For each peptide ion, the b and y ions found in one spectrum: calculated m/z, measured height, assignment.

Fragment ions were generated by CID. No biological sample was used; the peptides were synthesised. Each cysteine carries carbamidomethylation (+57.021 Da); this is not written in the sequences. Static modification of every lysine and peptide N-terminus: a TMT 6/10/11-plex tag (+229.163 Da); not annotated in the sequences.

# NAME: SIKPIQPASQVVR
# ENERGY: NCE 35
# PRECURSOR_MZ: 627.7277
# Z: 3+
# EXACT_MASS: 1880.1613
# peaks
[317.202, 60] "b1"
[373.256, 20] "y3"
[378.722, 20] "y7^2+"
[394.276, 330] "b3^2+"
[430.286, 40] "b2"
[442.802, 30] "b4^2+"
[499.344, 240] "b5^2+"
[501.314, 20] "y4"
[547.819, 10] "y10^2+"
[563.373, 1000] "b6^2+"
[588.346, 40] "y5"
[611.900, 90] "b7^2+"
[647.418, 100] "b8^2+"
[659.383, 30] "y6"
[690.934, 50] "b9^2+"
[726.448, 110] "y11^2+"
[754.964, 290] "b10^2+"
[756.436, 550] "y7"
[782.990, 90] "y12^2+"
[787.544, 50] "b3"
[804.498, 210] "b11^2+"
[854.032, 180] "b12^2+"
[884.495, 100] "y8"
[997.681, 40] "b5"
[1094.632, 160] "y10"
[1125.740, 40] "b6"
//

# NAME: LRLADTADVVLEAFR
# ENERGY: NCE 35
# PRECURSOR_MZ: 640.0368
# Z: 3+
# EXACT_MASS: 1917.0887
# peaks
[250.181, 50] "b2^2+"
[306.723, 20] "b3^2+"
[322.187, 20] "y2"
[342.242, 40] "b4^2+"
[343.254, 20] "b1"
[393.224, 240] "y3"
[399.755, 920] "b5^2+"
[450.279, 60] "b6^2+"
[474.761, 10] "y8^2+"
[485.798, 110] "b7^2+"
[499.355, 10] "b2"
[522.267, 150] "y4"
[543.311, 1000] "b8^2+"
[592.845, 500] "b9^2+"
[612.439, 30] "b3"
[618.317, 70] "y11^2+"
[635.351, 60] "y5"
[642.380, 70] "b10^2+"
[683.477, 10] "b4"
[698.922, 190] "b11^2+"
[734.420, 260] "y6"
[763.443, 370] "b12^2+"
[798.503, 90] "b5"
[833.488, 410] "y7"
[872.496, 50] "b14^2+"
[948.515, 80] "y8"
[970.588, 10] "b7"
[1019.552, 40] "y9"
[1085.615, 50] "b8"
[1120.600, 260] "y10"
[1184.684, 50] "b9"
[1283.752, 20] "b10"
//

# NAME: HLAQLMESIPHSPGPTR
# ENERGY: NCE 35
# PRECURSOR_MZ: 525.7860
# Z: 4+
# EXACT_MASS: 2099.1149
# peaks
[175.119, 20] "y1"
[240.660, 50] "b2^2+"
[264.150, 20] "y5^2+"
[276.167, 110] "y2"
[307.666, 20] "y6^2+"
[340.208, 1000] "b4^2+"
[367.229, 140] "b1"
[373.219, 20] "y3"
[376.196, 120] "y7^2+"
[393.204, 30] "y11^3+"
[424.722, 20] "y8^2+"
[430.241, 40] "y4"
[436.884, 100] "y12^3+"
[462.270, 160] "b6^2+"
[474.578, 100] "y13^3+"
[480.313, 120] "b2"
[481.264, 170] "y9^2+"
[496.273, 140] "b11^3+"
[517.265, 280] "y14^3+"
[540.944, 30] "y15^3+"
[551.350, 330] "b3"
[557.634, 50] "b13^3+"
[570.308, 80] "b8^2+"
[576.642, 30] "b14^3+"
[578.638, 60] "y16^3+"
[589.302, 530] "y11^2+"
[608.992, 50] "b15^3+"
[614.326, 140] "y6"
[626.850, 60] "b9^2+"
[642.675, 40] "b16^3+"
[654.822, 470] "y12^2+"
[675.376, 30] "b10^2+"
[679.409, 180] "b4"
[711.364, 350] "y13^2+"
[743.906, 10] "b11^2+"
[751.385, 30] "y7"
[775.393, 180] "y14^2+"
[787.422, 20] "b12^2+"
[792.493, 80] "b5"
[848.437, 120] "y8"
[923.533, 10] "b6"
//